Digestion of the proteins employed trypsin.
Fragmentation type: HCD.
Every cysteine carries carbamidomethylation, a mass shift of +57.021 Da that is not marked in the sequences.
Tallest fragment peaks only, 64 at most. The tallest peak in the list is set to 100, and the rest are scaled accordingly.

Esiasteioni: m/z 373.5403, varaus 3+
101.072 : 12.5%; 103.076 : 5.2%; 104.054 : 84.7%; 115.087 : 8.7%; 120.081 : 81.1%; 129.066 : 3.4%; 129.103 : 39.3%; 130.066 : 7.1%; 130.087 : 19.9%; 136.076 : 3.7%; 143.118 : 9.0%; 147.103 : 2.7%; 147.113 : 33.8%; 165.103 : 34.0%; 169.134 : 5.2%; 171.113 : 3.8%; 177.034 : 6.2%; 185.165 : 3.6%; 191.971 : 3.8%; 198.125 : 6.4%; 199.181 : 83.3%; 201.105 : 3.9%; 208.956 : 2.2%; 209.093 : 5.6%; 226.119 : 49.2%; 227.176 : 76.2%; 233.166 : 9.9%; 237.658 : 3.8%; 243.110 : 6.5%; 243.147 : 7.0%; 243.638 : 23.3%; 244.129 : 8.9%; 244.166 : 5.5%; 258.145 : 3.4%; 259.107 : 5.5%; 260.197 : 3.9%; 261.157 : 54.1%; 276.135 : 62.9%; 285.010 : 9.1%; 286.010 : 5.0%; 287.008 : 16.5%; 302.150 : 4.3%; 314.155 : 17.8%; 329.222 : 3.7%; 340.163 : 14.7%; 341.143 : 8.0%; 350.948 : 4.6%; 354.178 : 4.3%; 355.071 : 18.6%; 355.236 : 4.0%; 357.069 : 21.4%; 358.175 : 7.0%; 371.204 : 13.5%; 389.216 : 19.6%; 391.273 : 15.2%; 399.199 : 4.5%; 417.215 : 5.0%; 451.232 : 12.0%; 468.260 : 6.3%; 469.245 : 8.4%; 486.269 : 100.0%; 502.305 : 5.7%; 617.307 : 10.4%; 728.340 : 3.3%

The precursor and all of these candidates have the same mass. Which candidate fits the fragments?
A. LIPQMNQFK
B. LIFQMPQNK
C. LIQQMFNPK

Best fit: B

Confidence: high
Fragment matches:
- 486.27: y4
- 104.05: imm(M)
- 199.18: a2
- 120.08: imm(F)
- 227.18: b2
- 276.14: internal FQ
- 261.16: y2
- 226.12: internal PQ
- 129.10: y1-H2O
- 147.11: y1
- 243.64: y4²⁺
- 130.09: y1-NH3
- 389.22: y3
- 340.16: internal PQN
- 371.20: y3-H2O
- 101.07: imm(Q)
- 617.31: y5
- 244.13: y2-NH3
- 469.25: y4-NH3
- 243.15: y2-H2O
- 243.11: internal QN
- 198.13: internal PQ-CO
- 468.26: y4-H2O
- 502.31: b4
- 728.34: y6-NH3